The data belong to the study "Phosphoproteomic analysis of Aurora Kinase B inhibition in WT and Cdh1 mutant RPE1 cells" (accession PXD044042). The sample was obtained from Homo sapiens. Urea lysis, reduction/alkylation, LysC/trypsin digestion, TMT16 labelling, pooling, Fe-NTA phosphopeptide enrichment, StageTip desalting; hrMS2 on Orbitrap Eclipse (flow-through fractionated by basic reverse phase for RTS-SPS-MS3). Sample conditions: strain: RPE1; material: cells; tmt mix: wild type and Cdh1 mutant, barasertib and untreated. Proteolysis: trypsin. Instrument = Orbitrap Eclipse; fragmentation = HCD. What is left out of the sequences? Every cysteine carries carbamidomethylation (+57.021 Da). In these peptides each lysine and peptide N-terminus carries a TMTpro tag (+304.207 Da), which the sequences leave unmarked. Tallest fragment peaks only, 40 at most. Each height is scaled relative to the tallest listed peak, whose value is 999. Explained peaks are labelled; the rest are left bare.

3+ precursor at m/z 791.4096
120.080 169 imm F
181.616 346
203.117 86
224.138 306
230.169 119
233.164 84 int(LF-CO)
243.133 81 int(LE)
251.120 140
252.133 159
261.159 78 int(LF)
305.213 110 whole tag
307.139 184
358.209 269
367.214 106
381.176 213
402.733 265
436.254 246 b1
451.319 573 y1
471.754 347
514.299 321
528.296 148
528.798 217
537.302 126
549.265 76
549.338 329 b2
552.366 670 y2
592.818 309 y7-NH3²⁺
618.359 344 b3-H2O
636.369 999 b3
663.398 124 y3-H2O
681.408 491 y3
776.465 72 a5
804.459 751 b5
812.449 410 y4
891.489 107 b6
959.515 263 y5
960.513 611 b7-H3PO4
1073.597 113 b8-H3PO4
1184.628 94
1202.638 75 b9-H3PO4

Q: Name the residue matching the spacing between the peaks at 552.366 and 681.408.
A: The step is 129.042; glutamate (E) has residue mass 129.043 and matches it.

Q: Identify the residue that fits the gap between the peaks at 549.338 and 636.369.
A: The gap comes to 87.031. The residue that fits is serine (S), residue mass 87.032.

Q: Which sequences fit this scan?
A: MLSPASS(ph)LELFMETK (confident, 98%)

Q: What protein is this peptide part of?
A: Transcription factor HIVEP2 (HIVEP2, P31629), residues 1441 to 1455.